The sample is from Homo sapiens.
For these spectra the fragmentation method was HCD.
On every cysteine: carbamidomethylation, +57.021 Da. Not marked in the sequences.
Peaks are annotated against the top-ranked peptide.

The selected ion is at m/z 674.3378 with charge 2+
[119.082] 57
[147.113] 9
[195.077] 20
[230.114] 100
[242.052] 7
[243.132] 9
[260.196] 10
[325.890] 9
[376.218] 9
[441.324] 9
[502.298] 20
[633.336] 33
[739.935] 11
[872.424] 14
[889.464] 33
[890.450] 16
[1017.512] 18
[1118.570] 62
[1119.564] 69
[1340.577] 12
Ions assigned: 230.114: b2, 1119.564: y9 isotope, 1118.570: y9, 889.464: y7, 633.336: y5, 502.298: y4, 1017.512: y8, 872.424: y7-NH3, 260.196: y2, 147.113: y1
Best hit: TQTQQQMNQLK
Probability: 99%
Elemental formula: C54H94N18O20S
Theoretical neutral mass: 1346.6612 Da
Precursor mass error: -0.1 ppm
Matched intensity: 70%
Precursor neutral mass: 1346.661 Da
Stretches of unproven order: T1-Q2, N8-Q9